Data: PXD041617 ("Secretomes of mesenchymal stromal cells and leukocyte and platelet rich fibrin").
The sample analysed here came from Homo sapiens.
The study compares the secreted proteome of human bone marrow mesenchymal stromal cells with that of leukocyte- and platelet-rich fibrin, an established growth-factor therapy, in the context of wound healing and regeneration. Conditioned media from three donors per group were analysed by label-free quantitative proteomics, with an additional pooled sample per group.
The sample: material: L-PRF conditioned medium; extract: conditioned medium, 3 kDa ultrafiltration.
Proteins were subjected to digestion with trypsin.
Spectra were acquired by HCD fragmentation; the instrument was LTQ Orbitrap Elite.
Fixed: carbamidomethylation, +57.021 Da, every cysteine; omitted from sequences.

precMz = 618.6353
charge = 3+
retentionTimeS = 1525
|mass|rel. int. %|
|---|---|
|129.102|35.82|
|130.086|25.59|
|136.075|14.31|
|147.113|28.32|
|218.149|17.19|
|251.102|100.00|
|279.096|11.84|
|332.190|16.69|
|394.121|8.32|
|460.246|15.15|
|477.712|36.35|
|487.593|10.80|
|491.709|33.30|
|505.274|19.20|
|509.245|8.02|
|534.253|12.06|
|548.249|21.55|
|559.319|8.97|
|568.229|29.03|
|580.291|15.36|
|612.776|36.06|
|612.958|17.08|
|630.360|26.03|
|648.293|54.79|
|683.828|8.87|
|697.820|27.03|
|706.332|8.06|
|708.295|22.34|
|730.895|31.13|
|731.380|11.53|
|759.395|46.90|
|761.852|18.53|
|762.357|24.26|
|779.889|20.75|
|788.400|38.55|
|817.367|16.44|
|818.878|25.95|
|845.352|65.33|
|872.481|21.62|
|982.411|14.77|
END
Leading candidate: DYDSARHHLEAVQNAK, confident
Modifications: none; Molecular formula: C78H120N26O27; Monoisotopic mass: 1852.8816 Da; Precursor mass error: +1.3 ppm; Matched intensity: 87%; Bonds covered: 13 of 15; Source protein: Bridging integrator 2 (BIN2, Q9UBW5); Protein's organism: Homo sapiens; Order taken from the database: S4-R6
Labelled peaks: a2 (251.102) | b7 (845.352) | b11^2 (648.293) | y7 (759.395) | y14^2 (788.400) | b10^2 (612.776) | y1-18 (129.102) | b8^2 (491.709) | y13^2 (730.895) | y1 (147.113) | b12^2 (697.820) | y6 (630.360) | b14^2 (818.878) | y1-17 (130.086) | b13^2+i (762.357) | b6 (708.295) | y8 (872.481) | b9^2 (548.249) | y14-17^2 (779.889) | y9^2 (505.274) | b13^2 (761.852) | y2 (218.149) | parent-17^3 (612.958) | y3 (332.190) | y15^3 (580.291) | y4 (460.246) | b8 (982.411) | imm Y (136.075) | b2 (279.096) | y13^3 (487.593) | y5 (559.319) | b3 (394.121)